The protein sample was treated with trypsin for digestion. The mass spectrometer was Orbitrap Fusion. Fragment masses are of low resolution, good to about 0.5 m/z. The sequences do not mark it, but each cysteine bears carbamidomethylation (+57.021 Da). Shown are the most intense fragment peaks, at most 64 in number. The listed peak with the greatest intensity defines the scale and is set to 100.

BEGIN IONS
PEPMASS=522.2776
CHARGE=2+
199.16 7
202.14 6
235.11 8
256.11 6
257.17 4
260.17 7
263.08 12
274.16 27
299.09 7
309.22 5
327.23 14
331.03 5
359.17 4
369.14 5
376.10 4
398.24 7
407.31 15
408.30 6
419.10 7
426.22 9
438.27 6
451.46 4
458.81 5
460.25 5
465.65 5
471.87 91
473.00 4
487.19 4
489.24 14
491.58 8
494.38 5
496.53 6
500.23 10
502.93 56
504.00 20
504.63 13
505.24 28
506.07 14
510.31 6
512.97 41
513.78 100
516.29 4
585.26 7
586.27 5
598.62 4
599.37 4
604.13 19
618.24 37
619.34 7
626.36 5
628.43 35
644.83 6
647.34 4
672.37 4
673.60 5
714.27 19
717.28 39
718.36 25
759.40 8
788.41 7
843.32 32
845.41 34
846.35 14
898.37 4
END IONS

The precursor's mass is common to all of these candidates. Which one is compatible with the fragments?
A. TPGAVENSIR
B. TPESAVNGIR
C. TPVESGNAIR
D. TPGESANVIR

It's A: TPGAVENSIR. A count of matched b and y ions gives 12 for A, 6 for B, 7 for C and 5 for D.

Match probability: 0.99
Peak identities: 199.16 b(2), 256.11 b(3), 299.09 a(4), 309.22 b(4)-18, 327.23 b(4), 359.17 y(6)^2, 398.24 a(5), 426.22 b(5), 471.87 y(9)^2, 489.24 y(4), 512.97 parent-18^2, 618.24 y(5), 619.34 y(5) isotope, 717.28 y(6), 788.41 y(7), 845.41 y(8), 846.35 y(8) isotope